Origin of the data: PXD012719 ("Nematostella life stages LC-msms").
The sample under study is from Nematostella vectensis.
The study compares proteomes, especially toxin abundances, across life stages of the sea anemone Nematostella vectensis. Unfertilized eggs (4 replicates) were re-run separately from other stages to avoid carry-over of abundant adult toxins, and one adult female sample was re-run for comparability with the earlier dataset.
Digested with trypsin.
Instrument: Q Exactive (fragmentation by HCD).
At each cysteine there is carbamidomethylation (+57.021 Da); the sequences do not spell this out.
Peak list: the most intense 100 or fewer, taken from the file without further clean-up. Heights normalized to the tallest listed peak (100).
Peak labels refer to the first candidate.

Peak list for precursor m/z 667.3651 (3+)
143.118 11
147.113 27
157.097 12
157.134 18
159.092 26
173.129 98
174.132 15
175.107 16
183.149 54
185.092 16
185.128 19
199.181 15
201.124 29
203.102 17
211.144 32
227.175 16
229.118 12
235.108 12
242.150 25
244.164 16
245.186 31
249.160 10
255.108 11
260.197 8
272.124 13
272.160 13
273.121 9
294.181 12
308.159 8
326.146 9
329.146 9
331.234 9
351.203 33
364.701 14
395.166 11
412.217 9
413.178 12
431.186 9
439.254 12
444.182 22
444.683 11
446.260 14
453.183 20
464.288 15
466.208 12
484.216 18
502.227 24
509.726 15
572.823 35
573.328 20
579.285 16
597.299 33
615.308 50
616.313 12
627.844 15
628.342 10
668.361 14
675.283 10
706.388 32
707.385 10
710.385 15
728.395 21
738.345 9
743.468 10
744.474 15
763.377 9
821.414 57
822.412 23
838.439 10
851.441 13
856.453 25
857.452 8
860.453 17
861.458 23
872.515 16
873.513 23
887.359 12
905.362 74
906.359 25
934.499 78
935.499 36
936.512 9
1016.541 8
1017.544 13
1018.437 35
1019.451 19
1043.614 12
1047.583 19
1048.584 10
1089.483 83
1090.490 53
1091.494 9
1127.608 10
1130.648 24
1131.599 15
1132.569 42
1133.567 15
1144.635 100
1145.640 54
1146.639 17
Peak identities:
  147.113 y1+ +K
  294.181 y2+ +F
  351.203 y3+ +G
  464.288 y4+ +I
  706.388 y6+ +NQ
  821.414 y7+ +D
  934.499 y8+ +L
  1047.583 y9+ +L
  1144.635 y10+ +P
  572.823 y10++
  273.121 b4+
  431.186 b6+ +AS
  502.227 b7+ +A
  615.308 b8+ +L
  728.395 b9+ +L
  856.453 b10+ +Q
  1127.608 y10-NH3+
  627.844 y11-H2O++
  255.108 b4-H2O+
  326.146 b5-H2O+
  413.178 b6-H2O+
  484.216 b7-H2O+
  597.299 b8-H2O+
  710.385 b9-H2O+
  838.439 b10-H2O+
  272.160 int SAL
  439.254 int PLLD
  573.328 y10++ isotope
  616.313 b8+ isotope
  628.342 y11-H2O++ isotope
  822.412 y7+ isotope
  857.452 b10+ isotope
  935.499 y8+ isotope
  1048.584 y9+ isotope
  1145.640 y10+ isotope
  1146.639 y10+ 2nd isotope
Possible identities:
* AGGSASALLQPLLDNQIGFK, 0.99
Molecular formula: C89H146N24O28 | Cleavages seen: 14 of 19 | From protein: Proteasome subunit beta (NEMVEDRAFT_v1g191787, A7SNR2) | Location: 153-172 | Taxon: Nematostella vectensis | Neutral mass: 1999.073 Da | Order not fixed by the main ion series: A1-S4, A5-S6, N15-Q16